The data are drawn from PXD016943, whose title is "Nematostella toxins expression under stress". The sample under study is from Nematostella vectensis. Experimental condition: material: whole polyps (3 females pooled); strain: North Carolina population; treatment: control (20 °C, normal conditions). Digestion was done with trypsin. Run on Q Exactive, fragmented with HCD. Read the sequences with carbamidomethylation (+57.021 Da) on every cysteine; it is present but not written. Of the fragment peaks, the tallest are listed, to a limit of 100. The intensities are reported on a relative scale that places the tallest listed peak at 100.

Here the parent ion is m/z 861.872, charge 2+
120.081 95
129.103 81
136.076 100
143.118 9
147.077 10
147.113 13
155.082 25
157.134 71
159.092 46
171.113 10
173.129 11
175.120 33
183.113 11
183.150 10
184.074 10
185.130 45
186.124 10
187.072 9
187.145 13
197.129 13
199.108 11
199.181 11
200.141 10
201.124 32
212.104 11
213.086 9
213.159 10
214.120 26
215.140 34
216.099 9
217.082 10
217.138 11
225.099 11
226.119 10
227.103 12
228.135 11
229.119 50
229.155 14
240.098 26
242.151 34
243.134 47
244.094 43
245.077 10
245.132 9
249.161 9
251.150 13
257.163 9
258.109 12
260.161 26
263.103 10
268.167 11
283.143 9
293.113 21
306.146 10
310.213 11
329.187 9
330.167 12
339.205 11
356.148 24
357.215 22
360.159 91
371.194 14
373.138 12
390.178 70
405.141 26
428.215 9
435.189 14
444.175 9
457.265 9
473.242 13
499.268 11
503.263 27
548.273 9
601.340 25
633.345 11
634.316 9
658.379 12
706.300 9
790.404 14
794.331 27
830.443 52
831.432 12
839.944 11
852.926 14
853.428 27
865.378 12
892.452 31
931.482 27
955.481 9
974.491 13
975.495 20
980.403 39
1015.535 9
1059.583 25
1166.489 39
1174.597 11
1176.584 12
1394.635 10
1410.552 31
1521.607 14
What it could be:
- ALQDEWDACMLHSF, 99%
Elemental formula: C75H107N19O24S2
Calculated mass: 1721.7178 Da
Matched intensity: 25%
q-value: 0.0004
Source protein: Pre-mRNA-processing factor 19 (NEMVEDRAFT_v1g199033, A7RLW2)
Residues: 77-90
Protein's organism: Nematostella vectensis
Peptide ends: one end was not made by the enzyme
Residues the ladder does not order: A1-L2, C9-M10, H12-F14
Labelled peaks:
ion	m/z
y3	390.178
y4	503.263
y6	794.331
y7	865.378
y8	980.403
y9	1166.489
y11	1410.552
b2	185.130
b4	428.215
y12-NH3	1521.607
a2	157.134
QDE internal	373.138
Imm-F	120.081
Imm-W	159.092